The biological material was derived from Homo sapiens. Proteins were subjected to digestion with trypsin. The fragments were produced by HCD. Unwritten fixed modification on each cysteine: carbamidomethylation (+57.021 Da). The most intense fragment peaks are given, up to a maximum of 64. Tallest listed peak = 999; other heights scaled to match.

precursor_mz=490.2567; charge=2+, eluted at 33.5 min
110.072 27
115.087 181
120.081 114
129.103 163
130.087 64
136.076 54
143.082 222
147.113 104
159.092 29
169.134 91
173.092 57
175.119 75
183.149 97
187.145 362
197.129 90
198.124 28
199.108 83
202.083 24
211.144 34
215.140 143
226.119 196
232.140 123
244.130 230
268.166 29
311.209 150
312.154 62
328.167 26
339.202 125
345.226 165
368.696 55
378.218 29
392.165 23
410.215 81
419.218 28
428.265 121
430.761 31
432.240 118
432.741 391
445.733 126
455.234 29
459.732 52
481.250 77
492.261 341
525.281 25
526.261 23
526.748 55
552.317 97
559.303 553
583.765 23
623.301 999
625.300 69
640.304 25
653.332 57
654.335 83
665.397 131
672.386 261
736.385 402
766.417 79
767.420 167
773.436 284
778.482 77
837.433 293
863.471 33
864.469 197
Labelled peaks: 175.119 y1+ +R; 232.140 y2+ +G; 345.226 y3+ +L; 492.261 y4+ +M[Oxidation]; 623.301 y5+ +M; 312.154 y5++; 736.385 y6+ +L; 368.696 y6++; 837.433 y7+ +T; 419.218 y7++; 143.082 b2+ +AA; 244.130 b3+ +T; 428.265 y4-CH4SO+; 559.303 y5-CH4SO+; 672.386 y6-CH4SO+; 773.436 y7-CH4SO+; 410.215 y7-H2O++; 445.733 y8-H2O++; 226.119 b3-H2O+; 339.202 b4-H2O+; 115.087 a2+; 481.250 parent-H2O++; 173.092 internal AT; 187.145 internal TL-CO; 197.129 internal TL-H2O; 215.140 internal TL; 392.165 internal LMM[Oxidation]
Proposed peptide: AATLMM[Oxidation]LGR [0.98]
Theoretical neutral mass: 978.4991 Da | Protein's organism: Homo sapiens